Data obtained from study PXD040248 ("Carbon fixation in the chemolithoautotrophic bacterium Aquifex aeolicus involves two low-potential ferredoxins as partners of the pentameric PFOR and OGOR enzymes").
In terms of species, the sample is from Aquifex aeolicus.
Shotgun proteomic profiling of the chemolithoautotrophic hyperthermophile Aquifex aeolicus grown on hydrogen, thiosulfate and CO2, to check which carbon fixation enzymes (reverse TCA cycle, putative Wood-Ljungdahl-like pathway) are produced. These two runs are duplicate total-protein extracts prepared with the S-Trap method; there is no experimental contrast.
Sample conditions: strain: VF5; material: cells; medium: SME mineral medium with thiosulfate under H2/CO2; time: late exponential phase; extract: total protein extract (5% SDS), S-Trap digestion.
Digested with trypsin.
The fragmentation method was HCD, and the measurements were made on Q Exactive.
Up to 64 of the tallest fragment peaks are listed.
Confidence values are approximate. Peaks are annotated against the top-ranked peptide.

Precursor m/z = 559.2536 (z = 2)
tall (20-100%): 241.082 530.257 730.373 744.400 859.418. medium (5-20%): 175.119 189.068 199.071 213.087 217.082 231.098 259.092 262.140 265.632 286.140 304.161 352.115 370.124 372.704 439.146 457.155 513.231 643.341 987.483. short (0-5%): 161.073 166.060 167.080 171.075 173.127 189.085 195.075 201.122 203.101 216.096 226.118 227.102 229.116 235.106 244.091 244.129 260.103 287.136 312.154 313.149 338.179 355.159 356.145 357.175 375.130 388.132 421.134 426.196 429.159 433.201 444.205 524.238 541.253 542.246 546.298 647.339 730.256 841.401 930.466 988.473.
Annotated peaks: 173.127 is internal SI-28, 175.119 is y1, 189.085 is internal ES-28, 199.071 is internal ES-18, 201.122 is internal SI, 217.082 is internal ES, 227.102 is internal PE, 231.098 is a2, 241.082 is b2-18, 259.092 is b2, 265.632 is y4^2+, 287.136 is y2-17, 304.161 is y2, 356.145 is internal PEE, 357.175 is y6-17^2+, 370.124 is b3-18, 388.132 is b3, 433.201 is y3, 457.155 is b4-18, 513.231 is y4-17, 530.257 is y4, 643.341 is y5, 730.373 is y6, 841.401 is y7-18, 859.418 is y7
Suggested sequence: EEESIPEER - very high, 99%
Molecular formula: C45H72N12O21
Monoisotopic mass: 1116.4935 Da
Explained intensity: 65%
Backbone bonds with an ion: 7 of 8
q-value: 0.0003
Protein match: NADH dehydrogenase I chain M (nuoM1, O67341)
Taxon: Aquifex aeolicus
Neutral mass: 1116.493 Da
Order not shown by the fragments: none